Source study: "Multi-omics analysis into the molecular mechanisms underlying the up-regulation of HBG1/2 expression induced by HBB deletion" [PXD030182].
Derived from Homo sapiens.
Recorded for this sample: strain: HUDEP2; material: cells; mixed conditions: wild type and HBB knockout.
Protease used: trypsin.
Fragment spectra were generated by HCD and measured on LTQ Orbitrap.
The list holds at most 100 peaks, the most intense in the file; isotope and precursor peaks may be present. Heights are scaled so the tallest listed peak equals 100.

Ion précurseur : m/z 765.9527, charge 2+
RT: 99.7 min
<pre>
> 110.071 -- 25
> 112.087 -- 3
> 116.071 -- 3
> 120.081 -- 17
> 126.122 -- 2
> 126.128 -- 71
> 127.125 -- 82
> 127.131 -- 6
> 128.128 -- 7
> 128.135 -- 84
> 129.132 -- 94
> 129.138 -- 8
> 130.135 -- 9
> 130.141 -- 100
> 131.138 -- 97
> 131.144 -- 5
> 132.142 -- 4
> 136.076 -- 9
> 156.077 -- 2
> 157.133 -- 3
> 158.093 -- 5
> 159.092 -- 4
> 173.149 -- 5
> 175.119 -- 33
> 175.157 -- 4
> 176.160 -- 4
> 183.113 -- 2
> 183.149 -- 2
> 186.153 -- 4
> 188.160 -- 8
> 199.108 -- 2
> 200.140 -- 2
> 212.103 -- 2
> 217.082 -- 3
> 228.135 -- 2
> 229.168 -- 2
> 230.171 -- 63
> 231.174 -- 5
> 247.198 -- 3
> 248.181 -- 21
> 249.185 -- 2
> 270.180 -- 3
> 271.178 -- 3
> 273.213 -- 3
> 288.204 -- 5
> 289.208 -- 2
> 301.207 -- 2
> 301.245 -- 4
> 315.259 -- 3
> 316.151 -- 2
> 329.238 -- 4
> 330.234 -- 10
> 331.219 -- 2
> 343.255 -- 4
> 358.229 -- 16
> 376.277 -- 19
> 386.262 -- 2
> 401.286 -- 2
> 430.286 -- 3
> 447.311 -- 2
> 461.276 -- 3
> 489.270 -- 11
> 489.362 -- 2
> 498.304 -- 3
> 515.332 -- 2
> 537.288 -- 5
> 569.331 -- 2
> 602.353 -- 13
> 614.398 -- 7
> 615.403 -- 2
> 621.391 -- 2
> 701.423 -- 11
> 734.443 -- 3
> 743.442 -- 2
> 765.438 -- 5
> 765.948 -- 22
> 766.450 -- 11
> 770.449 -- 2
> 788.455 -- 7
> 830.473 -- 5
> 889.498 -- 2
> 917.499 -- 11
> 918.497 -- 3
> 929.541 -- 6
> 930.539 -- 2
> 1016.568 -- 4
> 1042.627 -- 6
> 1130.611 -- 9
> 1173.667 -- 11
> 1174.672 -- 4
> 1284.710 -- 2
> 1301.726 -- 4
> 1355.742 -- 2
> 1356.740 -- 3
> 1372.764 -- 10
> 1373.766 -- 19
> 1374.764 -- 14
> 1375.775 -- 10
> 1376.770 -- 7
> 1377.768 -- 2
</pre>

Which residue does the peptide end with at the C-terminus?
R = arginine.

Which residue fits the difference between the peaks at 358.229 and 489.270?
The spacing of 131.041 matches methionine (M), whose residue mass is 131.040.

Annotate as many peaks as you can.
[(175.119, "y1"), (288.204, "y2"), (401.286, "y3"), (515.332, "y4"), (614.398, "y5"), (743.442, "y6"), (830.473, "y7"), (929.541, "y8"), (1042.627, "y9"), (1173.667, "y10"), (358.229, "b1"), (489.270, "b2"), (602.353, "b3"), (701.423, "b4"), (788.455, "b5"), (917.499, "b6"), (1016.568, "b7"), (1130.611, "b8"), (158.093, "y1-NH3"), (271.178, "y2-NH3"), (498.304, "y4-NH3"), (770.449, "b5-H2O"), (330.234, "a1"), (461.276, "a2"), (889.498, "a6"), (765.948, "parent^2"), (316.151, "int(VSE)"), (112.087, "immonium R-NH3"), (230.171, "whole tag"), (126.122, "reporter ion"), (126.128, "reporter ion"), (127.125, "reporter ion"), (127.131, "reporter ion"), (128.128, "reporter ion"), (128.135, "reporter ion"), (129.132, "reporter ion"), (129.138, "reporter ion"), (130.135, "reporter ion"), (130.141, "reporter ion"), (131.138, "reporter ion"), (131.144, "reporter ion"), (132.142, "reporter ion M+1"), (231.174, "whole tag M+1"), (289.208, "y2 M+1"), (615.403, "y5 M+1"), (766.450, "parent^2 M+1"), (918.497, "b6 M+1"), (930.539, "y8 M+1"), (1174.672, "y10 M+1")]

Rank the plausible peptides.
(tmt)-QMLVSEVNLLR
Confidence in the match: 90%

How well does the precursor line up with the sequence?
Computed m/z 765.9474, giving +6.9 ppm error.

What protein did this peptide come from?
Serine/threonine-protein kinase Nek2 (NEK2, P51955), residues 50 to 60.